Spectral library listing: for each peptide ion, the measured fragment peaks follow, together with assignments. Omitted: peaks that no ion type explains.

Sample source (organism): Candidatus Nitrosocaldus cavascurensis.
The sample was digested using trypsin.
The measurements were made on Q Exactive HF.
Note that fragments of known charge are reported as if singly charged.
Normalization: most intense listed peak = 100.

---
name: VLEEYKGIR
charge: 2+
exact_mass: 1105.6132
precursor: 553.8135
mz: [84.081,86.097,175.119,185.165,213.160,215.139,243.133,342.203,345.224,473.319,636.382,745.380,747.413,765.424,876.456,894.466,1007.550]
intensity: [8,39,22,57,28,5,9,8,15,10,30,6,10,36,28,100,56]
ion: ["imm. K-NH3","imm. L/I","y1","a2","b2","internal LE-CO","internal LE","b3","y3","y4","y5","b6-NH3","y6-H2O","y6","y7-H2O","y7","y8"]
Est. probability: 99%

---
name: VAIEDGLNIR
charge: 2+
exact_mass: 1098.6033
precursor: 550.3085
mz: [86.097,102.055,143.118,157.134,171.113,175.119,185.128,215.139,243.134,284.197,288.203,402.245,572.351,687.378,798.407,816.420,929.504,1000.541]
intensity: [100,4,24,11,34,7,6,33,38,7,3,5,36,55,8,79,41,20]
ion: ["imm. L/I","imm. E","a2","internal AI-CO","b2","y1","internal AI","internal IE-CO","internal IE","b3","y2","y3","y5","y6","y7-H2O","y7","y8","y9"]
Est. probability: 99%